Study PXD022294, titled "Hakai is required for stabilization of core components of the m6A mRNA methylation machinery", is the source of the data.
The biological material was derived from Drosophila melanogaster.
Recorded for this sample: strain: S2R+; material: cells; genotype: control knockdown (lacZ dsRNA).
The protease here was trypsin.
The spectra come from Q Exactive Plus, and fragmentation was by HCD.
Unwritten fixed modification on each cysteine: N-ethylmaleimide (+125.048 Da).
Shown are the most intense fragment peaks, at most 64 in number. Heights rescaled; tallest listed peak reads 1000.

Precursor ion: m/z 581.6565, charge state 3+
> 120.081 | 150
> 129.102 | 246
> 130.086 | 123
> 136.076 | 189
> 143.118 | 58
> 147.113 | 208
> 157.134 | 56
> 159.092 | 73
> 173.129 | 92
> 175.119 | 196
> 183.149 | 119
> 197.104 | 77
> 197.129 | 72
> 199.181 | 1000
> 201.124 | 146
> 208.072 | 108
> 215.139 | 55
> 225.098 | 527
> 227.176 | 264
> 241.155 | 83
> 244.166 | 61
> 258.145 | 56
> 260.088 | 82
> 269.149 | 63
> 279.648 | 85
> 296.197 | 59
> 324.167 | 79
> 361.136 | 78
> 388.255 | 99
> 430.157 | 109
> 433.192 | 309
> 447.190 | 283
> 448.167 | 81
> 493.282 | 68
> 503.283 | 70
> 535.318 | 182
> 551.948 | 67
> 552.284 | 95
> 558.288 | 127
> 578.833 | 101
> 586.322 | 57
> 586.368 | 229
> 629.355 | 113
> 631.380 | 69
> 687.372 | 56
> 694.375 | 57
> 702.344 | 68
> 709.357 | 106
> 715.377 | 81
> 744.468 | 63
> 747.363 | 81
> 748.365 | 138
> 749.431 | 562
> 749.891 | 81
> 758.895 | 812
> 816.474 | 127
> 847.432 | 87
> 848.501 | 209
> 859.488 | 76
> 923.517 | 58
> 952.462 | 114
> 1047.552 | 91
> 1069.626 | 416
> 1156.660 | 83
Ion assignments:
m/z 147.113: y(1) +K
m/z 388.255: y(3) +LQ
m/z 503.283: y(4) +D
m/z 631.380: y(5) +K
m/z 744.468: y(6) +L
m/z 859.488: y(7) +D
m/z 1069.626: y(9) +PL
m/z 535.318: y(9)^2
m/z 1156.660: y(10) +S
m/z 578.833: y(10)^2
m/z 629.355: y(11)^2 +T
m/z 715.377: y(13)^2 +GD
m/z 758.895: y(14)^2 +S
m/z 227.176: b(2) +LI
m/z 129.102: y(1)-18
m/z 130.086: y(1)-17
m/z 258.145: y(2)-17
m/z 749.891: y(14)-18^2
m/z 296.197: b(3)-18
m/z 199.181: a(2)
m/z 173.129: int IS-28
m/z 201.124: int IS
m/z 260.088: int SGD
m/z 361.136: int SGDT
Top hit: LISGDTSPLDLKDLQK
Certainty: very strong
Runners-up: none in contention
Modifications: none
Chemical formula: C76H131N19O27
Calculated monoisotopic mass: 1741.9462 Da
Intensity explained: 47%
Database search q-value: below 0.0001
Observed mass: 1741.948 Da